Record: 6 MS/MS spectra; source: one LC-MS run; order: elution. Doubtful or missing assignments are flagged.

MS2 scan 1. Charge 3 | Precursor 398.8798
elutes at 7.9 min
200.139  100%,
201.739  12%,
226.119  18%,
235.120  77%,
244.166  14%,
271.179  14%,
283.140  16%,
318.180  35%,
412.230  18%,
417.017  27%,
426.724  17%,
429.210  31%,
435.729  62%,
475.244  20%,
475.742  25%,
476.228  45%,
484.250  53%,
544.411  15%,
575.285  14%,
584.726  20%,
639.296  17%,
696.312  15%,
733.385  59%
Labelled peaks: 200.139 = a2, 235.120 = PH internal, 318.180 = y3, 426.724 = y7-H2O^2+, 429.210 = y4-NH3, 435.729 = y7^2+, 475.244 = y8-H2O^2+, 475.742 = y8-NH3^2+, 484.250 = y8^2+, 733.385 = y6
Proposed peptide: NLPHSK[Lactyl]QGNK, low

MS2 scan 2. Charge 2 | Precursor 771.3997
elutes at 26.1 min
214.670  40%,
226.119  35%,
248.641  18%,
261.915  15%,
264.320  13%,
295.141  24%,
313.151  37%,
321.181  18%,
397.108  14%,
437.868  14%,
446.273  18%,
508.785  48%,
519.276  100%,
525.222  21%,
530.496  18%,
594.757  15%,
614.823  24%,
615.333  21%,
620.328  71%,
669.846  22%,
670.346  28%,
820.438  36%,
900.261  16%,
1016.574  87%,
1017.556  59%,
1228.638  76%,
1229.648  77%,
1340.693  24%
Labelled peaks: 226.119 = PQ internal, 295.141 = b3-H2O, 313.151 = b3, 321.181 = y3, 508.785 = y9^2+, 519.276 = y5, 525.222 = b5, 614.823 = y11^2+, 620.328 = y6, 669.846 = y12-H2O^2+, 670.346 = y12-NH3^2+, 820.438 = y7, 1016.574 = y9, 1228.638 = y11, 1229.648 = y11 iso1
Proposed peptide: SPQPDPVK[Lactyl]TPTSSK selected as M+1, low

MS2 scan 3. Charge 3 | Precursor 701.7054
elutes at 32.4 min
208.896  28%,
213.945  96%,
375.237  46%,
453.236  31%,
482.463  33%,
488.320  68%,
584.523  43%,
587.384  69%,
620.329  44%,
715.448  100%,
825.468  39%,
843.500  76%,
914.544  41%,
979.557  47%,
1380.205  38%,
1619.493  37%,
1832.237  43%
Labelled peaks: 375.237 = y2, 488.320 = y3, 587.384 = y4, 715.448 = y5, 843.500 = y6, 914.544 = y7
Proposed peptide: GKPGFQGQSSSQAQQVIK[Lactyl]R, low

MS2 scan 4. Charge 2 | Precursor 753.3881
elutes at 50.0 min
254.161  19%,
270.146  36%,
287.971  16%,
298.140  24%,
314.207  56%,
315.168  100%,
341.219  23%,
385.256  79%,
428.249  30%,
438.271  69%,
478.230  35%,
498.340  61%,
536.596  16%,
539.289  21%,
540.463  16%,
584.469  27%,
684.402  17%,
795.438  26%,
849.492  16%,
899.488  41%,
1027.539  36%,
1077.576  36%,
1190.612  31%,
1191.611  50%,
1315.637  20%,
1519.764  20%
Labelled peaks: 298.140 = b2-NH3, 315.168 = b2, 385.256 = y3, 478.230 = b3, 498.340 = y4, 684.402 = y6, 795.438 = y7-NH3, 899.488 = y8, 1027.539 = y9, 1190.612 = y10, 1191.611 = y10 iso1
Proposed peptide: K[Lactyl]NYQSQADIPIR selected as M+1, high or K[Lactyl]NYQ[Deamidated]SQADIPIR, very low
Either deamidation, or the instrument picked a heavier isotope.
Share of listed intensity explained: 54% | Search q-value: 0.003

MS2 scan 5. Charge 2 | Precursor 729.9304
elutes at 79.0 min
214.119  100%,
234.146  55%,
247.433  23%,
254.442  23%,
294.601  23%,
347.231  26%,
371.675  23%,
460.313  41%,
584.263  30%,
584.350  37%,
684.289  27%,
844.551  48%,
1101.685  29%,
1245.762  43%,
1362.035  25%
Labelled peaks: 214.119 = b2, 234.146 = y2, 347.231 = y3, 460.313 = y4, 844.551 = y7, 1101.685 = y10, 1245.762 = y12
Proposed peptide: NVGSTGVAK[Lactyl]IIISK, low

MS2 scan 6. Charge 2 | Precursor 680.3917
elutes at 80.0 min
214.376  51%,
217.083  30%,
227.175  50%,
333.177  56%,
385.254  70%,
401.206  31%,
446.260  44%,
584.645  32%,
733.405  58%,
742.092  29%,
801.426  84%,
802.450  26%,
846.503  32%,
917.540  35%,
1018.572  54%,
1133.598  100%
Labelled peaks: 217.083 = DT internal, 227.175 = b2, 333.177 = y3, 446.260 = y4, 733.405 = y6, 846.503 = y7, 917.540 = y8, 1018.572 = y9, 1133.598 = y10
Proposed peptide: ILDTALSK[Lactyl]IGEK, high
Share of listed intensity explained: 59% | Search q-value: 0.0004

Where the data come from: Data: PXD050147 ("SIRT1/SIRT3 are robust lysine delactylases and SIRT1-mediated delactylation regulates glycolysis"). The sample under study is from Homo sapiens. The study asks whether the sirtuins SIRT1 and SIRT3 remove lysine lactylation (Kla) and which proteins they target. Proteins from wild-type, SIRT1 knockout and SIRT3 knockout HepG2 cells were digested, and lactylated or acetylated peptides were enriched with pan-specific antibodies and quantified. The sample: strain: HepG2; material: cells; health: hepatoblastoma; genotype: SIRT1 knockout; extract: lysine lactylation peptide enrichment (pan anti-Kla). Digested with trypsin. Peptides were fragmented with HCD and the spectra were recorded on Q Exactive HF.